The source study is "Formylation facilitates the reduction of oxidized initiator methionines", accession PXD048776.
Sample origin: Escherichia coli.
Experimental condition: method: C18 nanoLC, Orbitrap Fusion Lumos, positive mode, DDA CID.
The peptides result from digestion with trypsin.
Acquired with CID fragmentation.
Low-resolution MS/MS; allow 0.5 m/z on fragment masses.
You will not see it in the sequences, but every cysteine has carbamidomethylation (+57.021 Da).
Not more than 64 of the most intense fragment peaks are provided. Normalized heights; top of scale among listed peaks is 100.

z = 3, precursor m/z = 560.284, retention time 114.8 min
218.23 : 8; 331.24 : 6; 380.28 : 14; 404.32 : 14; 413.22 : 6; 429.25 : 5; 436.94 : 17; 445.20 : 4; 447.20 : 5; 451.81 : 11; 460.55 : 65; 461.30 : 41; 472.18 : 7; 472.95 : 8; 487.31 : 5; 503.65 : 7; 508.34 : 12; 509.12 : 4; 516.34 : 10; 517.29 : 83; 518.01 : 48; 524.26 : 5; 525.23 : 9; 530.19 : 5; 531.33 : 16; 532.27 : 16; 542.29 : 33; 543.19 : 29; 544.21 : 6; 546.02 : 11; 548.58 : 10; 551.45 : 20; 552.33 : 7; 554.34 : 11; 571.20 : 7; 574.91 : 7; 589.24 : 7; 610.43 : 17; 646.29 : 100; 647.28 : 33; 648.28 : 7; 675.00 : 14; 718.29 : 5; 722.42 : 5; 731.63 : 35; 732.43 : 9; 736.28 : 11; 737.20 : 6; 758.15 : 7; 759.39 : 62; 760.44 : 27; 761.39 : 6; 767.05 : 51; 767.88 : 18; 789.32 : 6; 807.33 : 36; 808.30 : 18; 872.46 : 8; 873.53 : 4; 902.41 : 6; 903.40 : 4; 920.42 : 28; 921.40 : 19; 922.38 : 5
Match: ECDALFALLDAELAK (99%)
Chemical formula: C74H119N17O25S
Calculated monoisotopic mass: 1677.8284 Da
Backbone bonds with an ion: 10 of 14
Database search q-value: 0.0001
Neutral mass: 1677.830 Da
Peak identities:
m/z 218.23: y2
m/z 331.24: y3
m/z 531.33: y5
m/z 646.29: y6
m/z 759.39: y7
m/z 380.28: y7++
m/z 872.46: y8
m/z 436.94: y8++
m/z 472.18: y9++
m/z 546.02: y10++
m/z 589.24: b5
m/z 736.28: b6
m/z 807.33: b7
m/z 404.32: b7++
m/z 920.42: b8
m/z 460.55: b8++
m/z 517.29: b9++
m/z 574.91: b10++
m/z 610.43: b11++
m/z 675.00: b12++
m/z 731.63: b13++
m/z 767.05: b14++
m/z 571.20: b5-H2O
m/z 718.29: b6-H2O
m/z 789.32: b7-H2O
m/z 902.41: b8-H2O
m/z 451.81: b8-H2O++
m/z 508.34: b9-H2O++
m/z 722.42: b13-H2O++
m/z 554.34: prec-H2O+++
m/z 647.28: y6 13C
m/z 737.20: b6 13C
m/z 760.44: y7 13C
m/z 808.30: b7 13C
m/z 873.53: y8 13C
m/z 903.40: b8-H2O 13C
m/z 921.40: b8 13C